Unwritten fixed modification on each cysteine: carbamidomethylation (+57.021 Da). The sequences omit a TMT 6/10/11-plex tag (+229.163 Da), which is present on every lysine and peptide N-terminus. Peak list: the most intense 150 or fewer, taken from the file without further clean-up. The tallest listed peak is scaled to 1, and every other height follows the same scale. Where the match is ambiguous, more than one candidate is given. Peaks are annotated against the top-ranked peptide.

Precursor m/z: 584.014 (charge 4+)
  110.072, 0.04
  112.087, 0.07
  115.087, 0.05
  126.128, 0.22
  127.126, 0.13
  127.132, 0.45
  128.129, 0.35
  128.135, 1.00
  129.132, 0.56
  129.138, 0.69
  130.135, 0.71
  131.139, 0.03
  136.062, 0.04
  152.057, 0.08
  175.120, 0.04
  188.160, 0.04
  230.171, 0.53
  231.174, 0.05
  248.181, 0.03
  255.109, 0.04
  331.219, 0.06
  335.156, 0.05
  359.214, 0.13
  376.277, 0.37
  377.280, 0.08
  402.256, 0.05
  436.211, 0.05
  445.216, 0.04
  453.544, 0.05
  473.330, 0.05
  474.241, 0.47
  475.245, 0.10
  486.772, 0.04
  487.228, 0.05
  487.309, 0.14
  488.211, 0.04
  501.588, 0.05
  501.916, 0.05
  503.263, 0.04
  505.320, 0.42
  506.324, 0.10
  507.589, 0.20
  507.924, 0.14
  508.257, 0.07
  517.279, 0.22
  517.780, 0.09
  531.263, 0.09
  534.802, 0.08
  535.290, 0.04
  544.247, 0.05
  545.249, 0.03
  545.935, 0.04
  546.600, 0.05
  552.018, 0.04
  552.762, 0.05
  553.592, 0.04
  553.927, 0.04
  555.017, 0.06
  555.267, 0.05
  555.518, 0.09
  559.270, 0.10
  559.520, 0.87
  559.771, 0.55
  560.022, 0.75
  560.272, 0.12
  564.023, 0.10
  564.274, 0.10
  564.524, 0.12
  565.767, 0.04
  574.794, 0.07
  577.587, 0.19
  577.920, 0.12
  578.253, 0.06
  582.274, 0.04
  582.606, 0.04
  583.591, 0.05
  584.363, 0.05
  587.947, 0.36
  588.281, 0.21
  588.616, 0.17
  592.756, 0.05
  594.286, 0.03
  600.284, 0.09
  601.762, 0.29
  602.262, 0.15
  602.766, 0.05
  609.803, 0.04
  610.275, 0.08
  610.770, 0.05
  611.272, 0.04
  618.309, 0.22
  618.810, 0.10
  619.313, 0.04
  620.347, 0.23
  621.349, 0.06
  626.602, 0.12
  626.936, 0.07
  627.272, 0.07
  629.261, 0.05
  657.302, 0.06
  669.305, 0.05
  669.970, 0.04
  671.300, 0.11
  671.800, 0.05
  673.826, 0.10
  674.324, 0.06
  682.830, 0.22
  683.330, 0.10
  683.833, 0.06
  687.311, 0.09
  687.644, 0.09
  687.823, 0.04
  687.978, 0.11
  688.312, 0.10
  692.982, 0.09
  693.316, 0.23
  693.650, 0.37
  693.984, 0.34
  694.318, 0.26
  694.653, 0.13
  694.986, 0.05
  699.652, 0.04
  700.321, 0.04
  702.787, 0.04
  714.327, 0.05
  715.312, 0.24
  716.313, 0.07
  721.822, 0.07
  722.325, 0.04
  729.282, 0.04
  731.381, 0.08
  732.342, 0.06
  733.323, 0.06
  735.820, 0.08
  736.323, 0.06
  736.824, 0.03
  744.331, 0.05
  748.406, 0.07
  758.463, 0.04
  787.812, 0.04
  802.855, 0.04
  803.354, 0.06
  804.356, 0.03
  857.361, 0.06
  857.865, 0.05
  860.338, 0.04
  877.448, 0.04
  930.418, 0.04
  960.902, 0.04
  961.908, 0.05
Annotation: imm R-17 112.087, reporter 126.128, reporter 127.126, reporter 127.132, reporter 128.129, reporter 128.135, reporter 129.132, reporter 129.138, reporter 130.135, reporter 131.139, tag ion 230.171, tag ion isotope 231.174, a1 331.219, b1 359.214, y1 376.277, y1 isotope 377.280, b6-98(2+) 436.211, b2 474.241, b2 isotope 475.245, y2-18 487.309, int(DRES) 488.211, a3 503.263, y2 505.320, y2 isotope 506.324, y10(3+) 507.589, y10(3+) isotope 507.924, y10(3+) 2nd isotope 508.257, y6(2+) 517.279, y6(2+) isotope 517.780, b3 531.263, b8-98(2+) 544.247, y11(3+) 545.935, p-98(4+) 559.520, p-98(4+) isotope 559.771, p-98(4+) 2nd isotope 560.022, p-98(4+) 3rd isotope 560.272, y7(2+) 574.794, b4-98 600.284, b9-98(2+) 601.762, b9-98(2+) isotope 602.262, b9-98(2+) 2nd isotope 602.766, y8(2+) 618.309, y8(2+) isotope 618.810, y8(2+) 2nd isotope 619.313, y3 620.347, y3 isotope 621.349, y9-18(2+) 673.826, y9-18(2+) isotope 674.324, y9(2+) 682.830, y9(2+) isotope 683.330, y9(2+) 2nd isotope 683.833, b5-98 715.312, b5-98 isotope 716.313, y4-17 731.381, b11-98(2+) 744.331, y4 748.406, y5 877.448
Proposed peptide: EDGS[+79.9663]DRESDREQDEK, favoured; else EDGSDRES[+79.9663]DREQDEK, outside chance
Protein: Translocation protein SEC63 homolog (Sec63, Q8VHE0); Species: Mus musculus; Measured neutral mass: 2332.027 Da

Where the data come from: The sample material stems from Mus musculus. Sample details: strain: C57BL/6J; material: pancreatic islets.